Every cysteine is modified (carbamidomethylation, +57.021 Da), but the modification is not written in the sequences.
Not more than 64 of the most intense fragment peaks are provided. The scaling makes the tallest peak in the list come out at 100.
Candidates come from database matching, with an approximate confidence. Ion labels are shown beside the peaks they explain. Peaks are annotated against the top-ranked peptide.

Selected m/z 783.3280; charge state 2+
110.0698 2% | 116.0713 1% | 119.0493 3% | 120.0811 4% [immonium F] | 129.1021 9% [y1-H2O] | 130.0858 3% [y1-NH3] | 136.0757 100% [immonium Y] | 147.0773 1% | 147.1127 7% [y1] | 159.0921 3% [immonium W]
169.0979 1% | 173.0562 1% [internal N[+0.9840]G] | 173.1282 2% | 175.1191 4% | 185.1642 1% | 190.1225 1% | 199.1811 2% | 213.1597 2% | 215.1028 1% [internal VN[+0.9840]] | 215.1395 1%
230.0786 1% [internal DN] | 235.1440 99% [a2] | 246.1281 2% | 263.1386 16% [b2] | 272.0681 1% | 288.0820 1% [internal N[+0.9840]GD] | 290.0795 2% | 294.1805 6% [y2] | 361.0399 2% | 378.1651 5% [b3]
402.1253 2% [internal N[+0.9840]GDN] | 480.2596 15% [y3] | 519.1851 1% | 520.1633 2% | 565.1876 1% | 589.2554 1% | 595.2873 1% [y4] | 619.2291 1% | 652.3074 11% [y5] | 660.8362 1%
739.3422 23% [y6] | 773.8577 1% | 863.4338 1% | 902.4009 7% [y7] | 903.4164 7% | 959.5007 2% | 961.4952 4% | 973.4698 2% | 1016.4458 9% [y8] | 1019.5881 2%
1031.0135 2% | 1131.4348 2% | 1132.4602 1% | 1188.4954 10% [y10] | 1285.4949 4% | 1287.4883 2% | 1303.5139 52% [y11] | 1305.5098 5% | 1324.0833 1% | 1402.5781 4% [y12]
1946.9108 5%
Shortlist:
#1 YVN[+0.9840]GDNYSGDWFK | 99%
Modifications: deamidation on N3 | Elemental formula: C72H92N16O24 | Theoretical neutral mass: 1564.6470 Da | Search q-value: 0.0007 | Species: Drosophila melanogaster | Precursor neutral mass: 1564.641 Da

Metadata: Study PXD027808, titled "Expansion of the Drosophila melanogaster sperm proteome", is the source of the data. Taxonomy: Drosophila melanogaster. Experimental condition: strain: w1118; material: sperm from seminal vesicles; time: 7 days old; medium: cornmeal medium. Cleaved with trypsin. Spectra were acquired on Q Exactive.